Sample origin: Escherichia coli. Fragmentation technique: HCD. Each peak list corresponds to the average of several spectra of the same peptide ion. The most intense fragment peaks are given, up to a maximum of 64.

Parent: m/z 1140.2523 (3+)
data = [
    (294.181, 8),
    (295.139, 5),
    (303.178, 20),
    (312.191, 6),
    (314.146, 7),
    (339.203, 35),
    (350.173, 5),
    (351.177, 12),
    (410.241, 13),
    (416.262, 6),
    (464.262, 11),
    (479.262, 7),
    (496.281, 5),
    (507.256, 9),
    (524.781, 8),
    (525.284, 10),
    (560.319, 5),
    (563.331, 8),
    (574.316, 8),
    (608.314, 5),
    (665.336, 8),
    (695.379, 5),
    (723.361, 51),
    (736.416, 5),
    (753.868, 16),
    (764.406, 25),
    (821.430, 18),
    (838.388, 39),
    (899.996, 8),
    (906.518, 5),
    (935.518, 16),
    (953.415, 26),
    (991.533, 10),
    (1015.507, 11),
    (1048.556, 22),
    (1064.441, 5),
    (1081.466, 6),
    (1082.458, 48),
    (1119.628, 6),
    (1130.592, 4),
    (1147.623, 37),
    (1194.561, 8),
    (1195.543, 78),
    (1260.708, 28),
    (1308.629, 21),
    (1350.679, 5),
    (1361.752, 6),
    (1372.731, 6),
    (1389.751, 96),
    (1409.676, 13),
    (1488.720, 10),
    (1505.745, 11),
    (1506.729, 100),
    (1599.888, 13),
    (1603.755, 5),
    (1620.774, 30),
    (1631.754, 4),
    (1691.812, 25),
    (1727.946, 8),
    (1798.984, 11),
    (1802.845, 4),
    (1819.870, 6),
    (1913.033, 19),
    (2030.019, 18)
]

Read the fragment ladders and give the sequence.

The precursor sits at m/z 1140.2523 with charge 3+, so the neutral mass is 3417.735 Da.

Here is the y series, read from the C-terminus and starting from water plus a proton (19.018):
y? 303.178: +284.160 = a gap that fits Q + R (order open)
y? 416.262: +113.084 = L/I
y? 563.331: +147.069 = F
y? 723.361: +160.030 = a gap that fits C + G (order open)
y? 838.388: +115.027 = a mass that would fit D
y? 953.415: +115.027 = D
y? 1082.458: +129.043 = E
y? 1195.543: +113.085 = L/I
y? 1308.629: +113.086 = L/I
y? 1409.676: +101.047 = T
y? 1506.729: +97.053 = P
y? 1620.774: +114.045 = N
y? 1691.812: +71.038 = A
y? 1819.870: +128.058 = Q
y? 2030.019: +210.149 = a gap that fits L/I + P (order open)
Gap between the last y ion and the whole peptide (MH+): 1388.72 = a gap (residues unknown)

b ions in order from the N-terminus, measured from a proton (1.007):
b? 351.177: +350.170 = a gap (residues unknown)
b? 464.262: +113.085 = L/I
b? 608.314: +144.052 = a gap that fits G + S (order open)
b? 665.336: +57.022 = G
b? 764.406: +99.070 = V
b? 821.430: +57.024 = G
b? 991.533: +170.103 = a gap that fits A + V, or G + L/I (order open)
b? 1048.556: +57.023 = G
b? 1147.623: +99.067 = V
b? 1260.708: +113.085 = L/I
b? 1389.751: +129.043 = E
b? 1599.888: +210.137 = a gap that fits L/I + P (order open)
b? 1727.946: +128.058 = Q
b? 1798.984: +71.038 = A
b? 1913.033: +114.049 = N

These steps get as far as {350.170}L{144.052}GVG{170.103}GVLE{210.137}QANPTLLED{115.027}{160.030}FL{284.160}, leaving the gaps open. L = Leu or Ile.

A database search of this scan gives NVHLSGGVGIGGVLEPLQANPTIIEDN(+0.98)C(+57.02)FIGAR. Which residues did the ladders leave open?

350.170 Da is NVH, whose residues add up to 350.170.
144.052 Da is SG, whose residues add up to 144.053.
170.103 Da is IG, whose residues add up to 170.106.
210.137 Da is PL, whose residues add up to 210.137.
115.027 Da is N(+0.98), whose residues add up to 115.027.
160.030 Da is C(+57.02), whose residues add up to 160.031.
284.160 Da is GAR, whose residues add up to 284.160.
Its calculated mass is 3417.735 Da, and the precursor gives 3417.735.

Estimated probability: 99%
Interpreted peaks: 294.18 internal PTI-H2O | 303.18 y3 | 312.19 internal PTI | 314.15 internal QAN | 339.20 internal PLQ | 351.18 b3 | 410.24 internal PLQA | 416.26 y4 | 464.26 b4 | 524.78 b12 2+ | 525.28 b12 2+ isotope | 563.33 y5 | 574.32 b13 2+ | 608.31 b6 | 665.34 b7 | 695.38 b15 2+ | 723.36 y6 | 736.42 a8 | 753.87 y13 2+ | 764.41 b8 | 821.43 b9 | 838.39 y7 | 900.00 b19 2+ | 953.42 y8 | 991.53 b11 | 1015.51 y18 2+ | 1048.56 b12 | 1064.44 y9-H2O | 1082.46 y9 | 1119.63 a13 | 1130.59 b13-NH3 | 1147.62 b13 | 1195.54 y10 | 1260.71 b14 | 1308.63 y11 | 1361.75 a15 | 1372.73 b15-NH3 | 1389.75 b15 | 1409.68 y12 | 1488.72 y13-H2O | 1506.73 y13 | 1599.89 b17 | 1603.76 y14-NH3 | 1620.77 y14 | 1691.81 y15 | 1727.95 b18 | 1798.98 b19 | 1802.85 y16-NH3 | 1819.87 y16 | 1913.03 b20 | 2030.02 y18